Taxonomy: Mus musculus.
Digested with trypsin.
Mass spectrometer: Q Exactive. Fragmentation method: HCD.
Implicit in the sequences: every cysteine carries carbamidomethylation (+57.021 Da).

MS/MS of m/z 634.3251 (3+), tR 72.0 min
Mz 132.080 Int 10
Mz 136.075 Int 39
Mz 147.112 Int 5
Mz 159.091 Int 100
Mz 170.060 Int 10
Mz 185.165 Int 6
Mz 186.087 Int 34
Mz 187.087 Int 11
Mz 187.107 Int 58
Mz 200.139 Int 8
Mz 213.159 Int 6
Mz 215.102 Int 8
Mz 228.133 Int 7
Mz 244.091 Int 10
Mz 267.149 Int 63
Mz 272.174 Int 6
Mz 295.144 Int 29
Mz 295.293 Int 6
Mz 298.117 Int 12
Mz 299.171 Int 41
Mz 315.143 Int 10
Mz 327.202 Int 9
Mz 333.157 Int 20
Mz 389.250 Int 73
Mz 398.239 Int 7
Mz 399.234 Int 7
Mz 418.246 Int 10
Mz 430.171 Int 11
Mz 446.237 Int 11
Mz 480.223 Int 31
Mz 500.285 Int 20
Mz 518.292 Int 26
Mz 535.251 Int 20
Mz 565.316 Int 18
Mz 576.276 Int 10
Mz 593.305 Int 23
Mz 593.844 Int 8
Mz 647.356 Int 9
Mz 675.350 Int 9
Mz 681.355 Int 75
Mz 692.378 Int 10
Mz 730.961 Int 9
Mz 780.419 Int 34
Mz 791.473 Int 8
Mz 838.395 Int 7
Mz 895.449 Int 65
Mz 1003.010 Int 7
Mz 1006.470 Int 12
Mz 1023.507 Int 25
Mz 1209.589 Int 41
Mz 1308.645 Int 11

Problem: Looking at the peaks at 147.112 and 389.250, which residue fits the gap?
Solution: Peak-to-peak difference 242.138; matches lysine (K) with a diglycine remnant of ubiquitin, residue mass 242.138.

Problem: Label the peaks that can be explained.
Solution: 147.112 y1 | 389.250 y2 | 518.292 y3 | 681.355 y4 | 780.419 y5 | 895.449 y6 | 1023.507 y7 | 1209.589 y8 | 1308.645 y9 | 295.144 b2 | 480.223 b4 | 593.305 b5 | 692.378 b6 | 500.285 y3-H2O | 1006.470 y7-NH3 | 576.276 b5-NH3 | 675.350 b6-NH3 | 267.149 a2 | 185.165 IV-CO internal | 186.087 AN internal | 187.107 DV-CO internal | 200.139 NI-CO internal | 213.159 IV internal | 215.102 DV internal | 228.133 NI internal | 244.091 QD internal | 299.171 ANI internal | 315.143 WQ internal | 327.202 NIV internal | 333.157 FAN internal | 398.239 ANIV internal | 430.171 WQD internal | 446.237 FANI internal | 535.251 YEK[GG] internal | 136.075 imm. Y | 159.091 imm. W

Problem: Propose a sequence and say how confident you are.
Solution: FFANIVWQDVYEK[GG]K
Match confidence: high